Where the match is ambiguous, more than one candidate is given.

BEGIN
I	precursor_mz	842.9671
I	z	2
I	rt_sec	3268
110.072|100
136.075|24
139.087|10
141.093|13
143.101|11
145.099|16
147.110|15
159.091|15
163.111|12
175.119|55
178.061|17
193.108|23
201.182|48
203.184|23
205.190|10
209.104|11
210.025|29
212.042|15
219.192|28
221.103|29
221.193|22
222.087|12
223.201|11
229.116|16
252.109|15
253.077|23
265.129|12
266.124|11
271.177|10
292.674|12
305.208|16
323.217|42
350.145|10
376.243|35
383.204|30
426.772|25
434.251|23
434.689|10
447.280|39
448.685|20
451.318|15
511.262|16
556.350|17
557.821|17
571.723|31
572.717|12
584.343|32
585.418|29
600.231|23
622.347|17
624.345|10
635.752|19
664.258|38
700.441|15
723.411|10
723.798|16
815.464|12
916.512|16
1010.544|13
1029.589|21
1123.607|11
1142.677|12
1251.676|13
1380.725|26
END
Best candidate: [+304.2054]-EQLEVMISYIR
ID confidence: 90%
Modifications: an iTRAQ 8-plex tag on the N-terminus
Calculated mass: 1683.9172 Da
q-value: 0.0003
From protein: Putative CDK5 regulatory subunit-associated protein 3-like (C7M84_004468, A0A3R7P6M4)
Position in protein: 322-332
Species: Penaeus vannamei
Precursor neutral mass: 1683.920 Da
Identified fragments:
- y1+, 175.12
- y8+, 1010.54
- y9+, 1123.61
- y10+, 1251.68
- b1+, 434.25
- y2-NH3+, 271.18
- y6-NH3++, 383.20
- b9-NH3+, 1380.73
- immonium Y, 136.08

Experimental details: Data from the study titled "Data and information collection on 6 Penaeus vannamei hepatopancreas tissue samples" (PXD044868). The sample material stems from Penaeus vannamei. Digestion protease: trypsin. Acquired on Q Exactive HF.